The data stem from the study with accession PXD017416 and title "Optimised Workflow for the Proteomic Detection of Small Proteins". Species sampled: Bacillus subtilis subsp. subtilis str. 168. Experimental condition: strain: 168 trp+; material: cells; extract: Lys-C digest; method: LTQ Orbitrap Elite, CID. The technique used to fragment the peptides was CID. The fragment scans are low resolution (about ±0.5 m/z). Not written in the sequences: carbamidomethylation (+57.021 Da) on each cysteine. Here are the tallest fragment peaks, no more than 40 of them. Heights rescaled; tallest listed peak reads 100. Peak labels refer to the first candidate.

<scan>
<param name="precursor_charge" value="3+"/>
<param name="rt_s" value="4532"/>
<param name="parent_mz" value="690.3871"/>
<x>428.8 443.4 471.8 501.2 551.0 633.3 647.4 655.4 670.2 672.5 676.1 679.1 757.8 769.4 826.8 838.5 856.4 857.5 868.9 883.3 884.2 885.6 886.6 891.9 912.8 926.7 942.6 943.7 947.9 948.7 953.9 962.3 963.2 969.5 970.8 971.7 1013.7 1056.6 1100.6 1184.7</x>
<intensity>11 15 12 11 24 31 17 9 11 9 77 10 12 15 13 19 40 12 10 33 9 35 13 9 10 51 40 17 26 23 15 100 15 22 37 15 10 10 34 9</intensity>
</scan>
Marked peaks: 885.6: y8, 443.4: y8(2+), 942.6: y9 +G, 471.8: y9(2+), 1013.7: y10 +A, 1100.6: y11 +S, 551.0: y11(2+), 757.8: y15(2+), 633.3: y18(3+) +NIR, 655.4: b5, 769.4: b6 +N, 856.4: b7 +S, 428.8: b7(2+), 969.5: b8 +I, 1056.6: b9 +S, 1184.7: b11 +AG, 883.3: b16(2+), 926.7: b17(2+) +S, 962.3: b18(2+) +A, 838.5: b7-H2O, 857.5: b7 M+1, 886.6: y8 M+1, 943.7: y9 M+1
Peptide: [Carbamyl]-ENIRVNSISAGPIRTLSAK - high
Modified residues: carbamylation on the N-terminus
Chemical formula: C87H153N29O29
Precursor mass error: +0.3 ppm
Explained intensity: 65%
Cleavages seen: 12 of 18
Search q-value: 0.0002
Protein: Enoyl-[acyl-carrier-protein] reductase [NADH] FabI (fabI, P54616)
Taxon: Bacillus subtilis